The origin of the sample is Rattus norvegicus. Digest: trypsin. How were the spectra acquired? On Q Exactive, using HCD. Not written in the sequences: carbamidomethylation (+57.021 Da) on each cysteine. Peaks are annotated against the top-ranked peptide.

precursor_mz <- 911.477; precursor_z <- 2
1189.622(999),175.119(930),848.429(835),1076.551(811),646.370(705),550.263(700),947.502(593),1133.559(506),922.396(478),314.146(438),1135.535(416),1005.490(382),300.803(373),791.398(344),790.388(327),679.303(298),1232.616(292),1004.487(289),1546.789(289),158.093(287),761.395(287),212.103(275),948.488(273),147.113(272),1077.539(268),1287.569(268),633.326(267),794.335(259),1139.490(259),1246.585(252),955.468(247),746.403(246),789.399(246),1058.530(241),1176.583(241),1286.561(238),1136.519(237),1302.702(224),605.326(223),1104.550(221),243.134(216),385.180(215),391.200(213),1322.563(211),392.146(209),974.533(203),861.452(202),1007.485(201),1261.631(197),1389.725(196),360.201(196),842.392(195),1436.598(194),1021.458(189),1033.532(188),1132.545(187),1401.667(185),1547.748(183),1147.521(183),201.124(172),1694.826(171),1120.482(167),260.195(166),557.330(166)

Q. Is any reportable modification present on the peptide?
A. No modification to report.

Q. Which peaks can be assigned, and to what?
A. 158.093 (y1-NH3); 175.119 (y1); 391.200 (b3); 392.146 (int(FDE)); 633.326 (b5); 646.370 (y6); 746.403 (b6); 761.395 (y7); 848.429 (y8); 947.502 (y9); 974.533 (b8); 1058.530 (y10-H2O); 1076.551 (y10); 1176.583 (b10); 1189.622 (y11); 1302.702 (y12); 1546.789 (y14)

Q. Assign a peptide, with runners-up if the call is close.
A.
#1 KFDEILEVSDGIMVAR - confident, 99%

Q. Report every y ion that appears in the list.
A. y1, y6, y7, y8, y9, y10, y11, y12 and y14.

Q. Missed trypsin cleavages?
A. 1 left uncut: after K1.

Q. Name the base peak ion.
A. The ion at m/z 1189.622 is y11, corresponding to the last 11 residues (LEVSDGIMVAR), charge 1+.

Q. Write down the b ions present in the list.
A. b3, b5, b6, b8 and b10.